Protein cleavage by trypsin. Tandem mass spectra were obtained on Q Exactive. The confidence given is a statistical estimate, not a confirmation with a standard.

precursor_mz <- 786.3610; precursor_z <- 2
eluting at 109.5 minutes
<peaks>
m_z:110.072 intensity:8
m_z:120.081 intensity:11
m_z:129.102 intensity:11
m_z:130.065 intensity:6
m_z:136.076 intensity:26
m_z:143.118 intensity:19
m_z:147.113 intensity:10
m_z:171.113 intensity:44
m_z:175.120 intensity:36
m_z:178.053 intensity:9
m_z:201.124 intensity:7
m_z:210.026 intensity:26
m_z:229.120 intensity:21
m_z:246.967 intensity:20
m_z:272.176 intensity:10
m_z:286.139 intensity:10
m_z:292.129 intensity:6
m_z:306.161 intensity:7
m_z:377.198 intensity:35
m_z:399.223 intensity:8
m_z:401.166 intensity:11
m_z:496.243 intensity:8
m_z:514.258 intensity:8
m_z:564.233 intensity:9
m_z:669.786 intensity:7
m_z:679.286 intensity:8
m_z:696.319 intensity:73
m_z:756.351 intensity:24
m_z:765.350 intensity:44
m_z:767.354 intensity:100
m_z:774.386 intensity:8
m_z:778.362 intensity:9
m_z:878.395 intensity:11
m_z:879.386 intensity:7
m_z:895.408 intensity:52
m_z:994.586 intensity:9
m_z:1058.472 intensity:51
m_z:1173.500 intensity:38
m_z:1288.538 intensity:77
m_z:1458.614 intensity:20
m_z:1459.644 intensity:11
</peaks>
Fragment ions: 120.081 immonium F | 136.076 immonium Y | 143.118 a2 | 171.113 b2 | 175.120 y1 | 201.124 int. ID-CO | 229.120 int. ID | 286.139 int. GID | 292.129 int. YQ | 306.161 y2 | 377.198 y3 | 399.223 b4 | 401.166 int. GIDD | 496.243 b5-H2O | 514.258 b5 | 679.286 y6-NH3 | 696.319 y6 | 767.354 y7 | 878.395 y8-NH3 | 895.408 y8 | 1058.472 y9 | 1173.500 y10 | 1288.538 y11 | 1458.614 y13
Candidates, best first: {"IGIDDYQAGFDAMR": "very high, 99%"}
Elemental formula: C68H102N18O23S | Calculated mass: 1570.7086 Da | Bond coverage: 11 of 13 | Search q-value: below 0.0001 | Residues the ladder does not order: G9-D11